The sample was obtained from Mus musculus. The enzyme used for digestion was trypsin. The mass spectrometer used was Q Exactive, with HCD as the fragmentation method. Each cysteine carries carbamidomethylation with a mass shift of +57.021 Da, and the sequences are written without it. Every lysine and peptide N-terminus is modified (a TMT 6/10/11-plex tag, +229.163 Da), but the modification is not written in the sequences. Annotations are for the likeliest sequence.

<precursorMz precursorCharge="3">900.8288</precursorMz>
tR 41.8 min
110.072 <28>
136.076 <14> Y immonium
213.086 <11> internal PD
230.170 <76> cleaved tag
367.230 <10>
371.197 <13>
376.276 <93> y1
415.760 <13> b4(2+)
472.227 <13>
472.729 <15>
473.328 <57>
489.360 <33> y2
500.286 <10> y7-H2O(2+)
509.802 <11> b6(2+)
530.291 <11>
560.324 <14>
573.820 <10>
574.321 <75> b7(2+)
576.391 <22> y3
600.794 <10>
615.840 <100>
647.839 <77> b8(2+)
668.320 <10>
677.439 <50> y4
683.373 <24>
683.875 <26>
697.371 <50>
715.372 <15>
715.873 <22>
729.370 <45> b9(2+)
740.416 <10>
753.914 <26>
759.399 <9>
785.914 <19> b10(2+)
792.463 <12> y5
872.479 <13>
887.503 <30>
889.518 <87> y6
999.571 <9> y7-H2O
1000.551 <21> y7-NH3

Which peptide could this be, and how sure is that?
#1 KGGETSEM[+15.9949]YLIQPDTSIK | near certain, 99%

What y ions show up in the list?
y1, y2, y3, y4, y5 and y6.

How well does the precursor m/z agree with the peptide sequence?
The deviation from the calculated m/z of 900.8293 is -0.5 ppm.

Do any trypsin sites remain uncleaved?
1 skipped, after K1.